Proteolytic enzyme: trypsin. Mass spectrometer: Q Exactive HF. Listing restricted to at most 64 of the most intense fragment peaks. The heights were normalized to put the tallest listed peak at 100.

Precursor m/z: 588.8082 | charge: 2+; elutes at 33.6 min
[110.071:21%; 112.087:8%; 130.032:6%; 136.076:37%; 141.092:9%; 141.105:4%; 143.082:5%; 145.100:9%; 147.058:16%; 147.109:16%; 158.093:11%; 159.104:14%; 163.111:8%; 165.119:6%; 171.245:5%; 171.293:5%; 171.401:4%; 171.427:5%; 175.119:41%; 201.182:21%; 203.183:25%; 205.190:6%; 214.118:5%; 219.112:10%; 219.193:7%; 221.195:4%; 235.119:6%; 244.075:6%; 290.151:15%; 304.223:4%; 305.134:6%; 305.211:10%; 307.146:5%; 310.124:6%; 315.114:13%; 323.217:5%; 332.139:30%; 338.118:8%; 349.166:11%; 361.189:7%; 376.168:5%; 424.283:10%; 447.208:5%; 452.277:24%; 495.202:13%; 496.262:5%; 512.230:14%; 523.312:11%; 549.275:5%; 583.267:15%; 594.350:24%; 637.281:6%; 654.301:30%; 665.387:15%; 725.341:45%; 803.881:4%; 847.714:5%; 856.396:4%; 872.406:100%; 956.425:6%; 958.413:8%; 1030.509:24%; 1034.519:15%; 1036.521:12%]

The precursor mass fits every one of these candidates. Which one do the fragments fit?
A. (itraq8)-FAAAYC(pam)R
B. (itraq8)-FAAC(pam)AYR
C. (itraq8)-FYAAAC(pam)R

Option A: (itraq8)-FAAAYC(pam)R. The matched b and y ions number 10 for A, 7 for B and 4 for C.

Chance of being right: 0.90
Interpreted peaks: 112.09 immonium R-NH3 | 136.08 immonium Y | 158.09 y1-NH3 | 175.12 y1 | 214.12 internal AAA | 305.21 intact tag | 332.14 y2-NH3 | 349.17 y2 | 424.28 a1 | 452.28 b1 | 495.20 y3-NH3 | 512.23 y3 | 523.31 b2 | 583.27 y4 | 594.35 b3 | 637.28 y5-NH3 | 654.30 y5 | 665.39 b4 | 725.34 y6